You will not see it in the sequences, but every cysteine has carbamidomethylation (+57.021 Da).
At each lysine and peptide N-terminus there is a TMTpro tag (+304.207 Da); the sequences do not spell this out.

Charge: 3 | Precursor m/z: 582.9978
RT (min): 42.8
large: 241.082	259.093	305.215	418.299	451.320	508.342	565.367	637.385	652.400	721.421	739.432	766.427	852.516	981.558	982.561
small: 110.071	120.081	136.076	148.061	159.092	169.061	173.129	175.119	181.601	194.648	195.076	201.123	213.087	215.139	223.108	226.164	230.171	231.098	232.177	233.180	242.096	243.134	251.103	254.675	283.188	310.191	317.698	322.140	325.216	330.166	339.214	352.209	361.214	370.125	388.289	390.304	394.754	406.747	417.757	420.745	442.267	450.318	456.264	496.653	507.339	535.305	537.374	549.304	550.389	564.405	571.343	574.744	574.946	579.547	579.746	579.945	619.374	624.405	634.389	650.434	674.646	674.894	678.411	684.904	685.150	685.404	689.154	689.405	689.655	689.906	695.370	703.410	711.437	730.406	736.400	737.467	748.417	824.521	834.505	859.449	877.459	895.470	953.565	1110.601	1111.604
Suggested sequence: IFSSLEEEGK
Chance of being right: 99%
Modified residues: only the fixed ones | Chemical formula: C66[13C]14H129N13[15N]4O25 | Precursor error: +1.1 ppm | Bonds covered: 9 of 9 | Protein match: Emerin (Emd, O08579) | Species: Mus musculus | Observed mass: 1745.972 Da | Cleavage: one end was not made by the enzyme | Order taken from the database: none
Peak assignments: 120.081 = imm F | 173.129 = int. SL-CO | 201.123 = int. SL | 215.139 = int. LE-CO | 226.164 = y1++ | 231.098 = int. EE-CO | 241.082 = int. EE-H2O | 243.134 = int. LE | 254.675 = y2++ | 259.093 = int. EE | 305.215 = cleaved tag | 310.191 = y3-H2O++ | 322.140 = int. FSS | 330.166 = int. SLE | 390.304 = a1 | 418.299 = b1 | 451.320 = y1 | 508.342 = y2 | 537.374 = a2 | 565.367 = b2 | 619.374 = y3-H2O | 624.405 = a3 | 634.389 = b3-H2O | 637.385 = y3 | 652.400 = b3 | 711.437 = a4 | 721.421 = b4-H2O | 739.432 = b4 | 748.417 = y4-H2O | 766.427 = y4 | 824.521 = a5 | 834.505 = b5-H2O | 852.516 = b5 | 877.459 = y5-H2O | 895.470 = y5 | 953.565 = a6 | 981.558 = b6 | 982.561 = b6 isotope | 1110.601 = b7 | 1111.604 = b7 isotope

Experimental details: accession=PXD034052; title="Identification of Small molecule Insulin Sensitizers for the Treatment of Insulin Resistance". This sample is of Mus musculus origin. Recorded for this sample: multiplex: pooled TMTpro-16plex channels of mixed experimental conditions. For digestion, trypsin was used. Fragment spectra were generated by HCD and measured on Orbitrap Eclipse.